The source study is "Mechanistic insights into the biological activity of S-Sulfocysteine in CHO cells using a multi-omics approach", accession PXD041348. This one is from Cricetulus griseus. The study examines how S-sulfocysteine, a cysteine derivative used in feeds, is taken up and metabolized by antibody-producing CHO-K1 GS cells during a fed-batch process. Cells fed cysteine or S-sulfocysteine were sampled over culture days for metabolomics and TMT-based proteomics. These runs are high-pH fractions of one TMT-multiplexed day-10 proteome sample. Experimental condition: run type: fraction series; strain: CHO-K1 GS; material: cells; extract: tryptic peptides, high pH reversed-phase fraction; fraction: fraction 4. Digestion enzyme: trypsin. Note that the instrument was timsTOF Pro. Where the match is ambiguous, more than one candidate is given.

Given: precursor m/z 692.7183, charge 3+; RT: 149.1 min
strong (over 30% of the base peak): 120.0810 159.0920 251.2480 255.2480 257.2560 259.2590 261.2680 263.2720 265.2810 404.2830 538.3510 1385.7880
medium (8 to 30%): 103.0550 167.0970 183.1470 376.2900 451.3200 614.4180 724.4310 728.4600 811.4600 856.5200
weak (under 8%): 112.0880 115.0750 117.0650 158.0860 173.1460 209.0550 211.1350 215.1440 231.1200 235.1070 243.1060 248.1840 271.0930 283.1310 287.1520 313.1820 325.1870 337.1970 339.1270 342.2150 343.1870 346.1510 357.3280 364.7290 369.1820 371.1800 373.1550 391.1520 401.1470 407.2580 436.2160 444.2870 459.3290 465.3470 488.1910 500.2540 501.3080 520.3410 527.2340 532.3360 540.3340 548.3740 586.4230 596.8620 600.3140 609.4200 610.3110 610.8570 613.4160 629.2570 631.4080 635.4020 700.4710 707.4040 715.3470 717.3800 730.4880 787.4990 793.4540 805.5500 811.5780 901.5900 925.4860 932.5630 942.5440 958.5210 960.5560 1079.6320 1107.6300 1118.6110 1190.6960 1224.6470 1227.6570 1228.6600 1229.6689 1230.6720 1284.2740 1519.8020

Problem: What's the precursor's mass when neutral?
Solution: Result 2075.133 Da; calc: (m/z − 1.00728) × 3.

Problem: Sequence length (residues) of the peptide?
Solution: It contains 12 residues.

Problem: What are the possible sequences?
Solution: [TMTpro]-VPLNQFDFSWSK[TMTpro], 0.99

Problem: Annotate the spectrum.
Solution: 451.32 is y1 +K[TMTpro]; 538.35 is y2 +S; 724.43 is y3 +W; 811.46 is y4 +S; 958.52 is y5 +F; 404.28 is b1 +[TMTpro]-V; 614.42 is b3 +PL; 728.46 is b4 +N; 856.52 is b5 +Q; 1118.61 is b7 +FD; 520.34 is y2-H2O; 707.40 is y3-NH3; 793.45 is y4-H2O; 376.29 is a1; 586.42 is a3; 700.47 is a4; 325.19 is internal PLN; 600.31 is internal PLNQF; 120.08 is immonium F; 159.09 is immonium W